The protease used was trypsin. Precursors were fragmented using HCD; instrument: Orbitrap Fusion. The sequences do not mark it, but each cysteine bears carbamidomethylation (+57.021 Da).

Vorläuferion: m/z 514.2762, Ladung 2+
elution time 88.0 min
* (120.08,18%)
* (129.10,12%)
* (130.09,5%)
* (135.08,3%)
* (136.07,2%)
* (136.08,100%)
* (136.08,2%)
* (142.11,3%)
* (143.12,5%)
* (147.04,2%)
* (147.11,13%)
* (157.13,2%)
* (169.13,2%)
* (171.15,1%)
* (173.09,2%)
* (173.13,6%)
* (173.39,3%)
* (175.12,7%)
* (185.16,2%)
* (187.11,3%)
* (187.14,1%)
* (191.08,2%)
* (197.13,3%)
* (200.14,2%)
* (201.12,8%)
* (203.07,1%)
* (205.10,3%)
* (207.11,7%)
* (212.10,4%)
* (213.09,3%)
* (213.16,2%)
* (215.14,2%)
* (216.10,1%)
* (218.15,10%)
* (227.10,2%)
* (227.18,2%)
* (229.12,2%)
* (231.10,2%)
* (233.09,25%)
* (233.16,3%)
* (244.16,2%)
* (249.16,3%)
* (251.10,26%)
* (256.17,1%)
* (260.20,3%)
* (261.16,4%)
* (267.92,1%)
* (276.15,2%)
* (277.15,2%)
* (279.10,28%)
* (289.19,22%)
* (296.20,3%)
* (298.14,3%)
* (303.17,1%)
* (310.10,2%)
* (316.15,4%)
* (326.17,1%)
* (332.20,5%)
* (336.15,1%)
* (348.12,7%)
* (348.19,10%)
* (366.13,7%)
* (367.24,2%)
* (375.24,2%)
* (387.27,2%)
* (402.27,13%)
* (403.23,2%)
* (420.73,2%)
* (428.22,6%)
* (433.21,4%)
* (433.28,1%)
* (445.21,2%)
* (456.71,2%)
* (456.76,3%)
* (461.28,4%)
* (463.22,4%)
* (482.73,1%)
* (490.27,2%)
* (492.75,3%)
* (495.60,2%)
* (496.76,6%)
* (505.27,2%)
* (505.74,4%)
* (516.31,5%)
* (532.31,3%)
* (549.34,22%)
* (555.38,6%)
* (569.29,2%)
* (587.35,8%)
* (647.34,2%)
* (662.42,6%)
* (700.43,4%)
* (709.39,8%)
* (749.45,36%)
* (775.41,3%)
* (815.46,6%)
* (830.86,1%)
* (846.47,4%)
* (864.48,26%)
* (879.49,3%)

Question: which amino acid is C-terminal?
Lysine [K].

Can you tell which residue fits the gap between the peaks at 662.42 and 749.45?
The observed gap, 87.03, agrees with the residue mass of serine (S), 87.03.

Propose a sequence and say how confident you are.
YDSLFIAAK
ID confidence: confident, 99%

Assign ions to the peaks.
147.11 is y1+; 218.15 is y2+; 289.19 is y3+; 402.27 is y4+; 549.34 is y5+; 662.42 is y6+; 749.45 is y7+; 864.48 is y8+; 279.10 is b2+; 366.13 is b3+; 129.10 is y1-H2O+; 130.09 is y1-NH3+; 200.14 is y2-H2O+; 201.12 is y2-NH3+; 532.31 is y5-NH3+; 846.47 is y8-H2O+; 348.12 is b3-H2O+; 251.10 is a2+; 505.27 is parent-H2O++; 203.07 is internal DS; 233.16 is internal LF-CO; 256.17 is internal IAA; 261.16 is internal LF; 298.14 is internal DSL-H2O; 316.15 is internal DSL; 332.20 is internal FIA; 348.19 is internal SLF; 403.23 is internal FIAA; 461.28 is internal SLFI; 463.22 is internal DSLF; 120.08 is immonium F; 136.08 is immonium Y

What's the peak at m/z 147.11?
The peak at m/z 147.11 comes from y1+, that is, the last residue (K), charge 1+.

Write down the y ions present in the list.
y1, y2, y3, y4, y5, y6, y7 and y8.

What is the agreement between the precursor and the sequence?
Error in ppm: -0.7 (calculated m/z 514.2766).

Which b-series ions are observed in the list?
b2 and b3.